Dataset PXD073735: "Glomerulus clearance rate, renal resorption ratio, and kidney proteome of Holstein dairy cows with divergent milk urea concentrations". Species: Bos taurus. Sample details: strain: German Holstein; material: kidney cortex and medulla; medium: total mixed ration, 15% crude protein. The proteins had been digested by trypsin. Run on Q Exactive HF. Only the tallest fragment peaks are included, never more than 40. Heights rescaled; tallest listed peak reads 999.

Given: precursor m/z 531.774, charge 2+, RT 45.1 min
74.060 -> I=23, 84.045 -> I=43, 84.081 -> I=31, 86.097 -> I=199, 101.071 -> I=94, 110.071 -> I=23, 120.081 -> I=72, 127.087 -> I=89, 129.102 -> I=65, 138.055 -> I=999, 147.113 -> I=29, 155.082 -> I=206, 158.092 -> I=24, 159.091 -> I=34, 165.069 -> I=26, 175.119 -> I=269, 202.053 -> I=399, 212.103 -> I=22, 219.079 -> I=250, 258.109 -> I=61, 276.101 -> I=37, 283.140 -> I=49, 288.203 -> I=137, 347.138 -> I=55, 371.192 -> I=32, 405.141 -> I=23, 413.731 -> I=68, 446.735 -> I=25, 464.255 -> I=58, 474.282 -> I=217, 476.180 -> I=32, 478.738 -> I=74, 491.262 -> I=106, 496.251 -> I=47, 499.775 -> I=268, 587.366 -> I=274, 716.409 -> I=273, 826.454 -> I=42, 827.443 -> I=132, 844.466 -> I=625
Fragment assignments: E-H2O immonium (84.045) | L/I immonium (86.097) | Q immonium (101.071) | b2-CH4SO (155.082) | y1-NH3 (158.092) | W immonium (159.091) | y1 (175.119) | b2 (219.079) | internal QE (258.109) | internal M[Oxidation]Q (276.101) | b3-CH4SO (283.140) | y2 (288.203) | b3 (347.138) | internal QEL (371.192) | internal M[Oxidation]QE (405.141) | y6-H2O²⁺ (413.731) | y7-CH4SO²⁺ (464.255) | y3 (474.282) | b4 (476.180) | y7²⁺ (496.251) | precursor-CH4SO²⁺ (499.775) | y4 (587.366) | y5 (716.409) | y6-H2O (826.454) | y6-NH3 (827.443) | y6 (844.466)
What it could be:
1) AM[Oxidation]QELWLR 99%
Elemental formula: C47H75N13O13S | Calculated mass: 1061.5328 Da | Share of listed intensity explained: 64% | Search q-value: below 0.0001 | Neutral mass: 1061.533 Da | Residues whose order the peaks leave open: none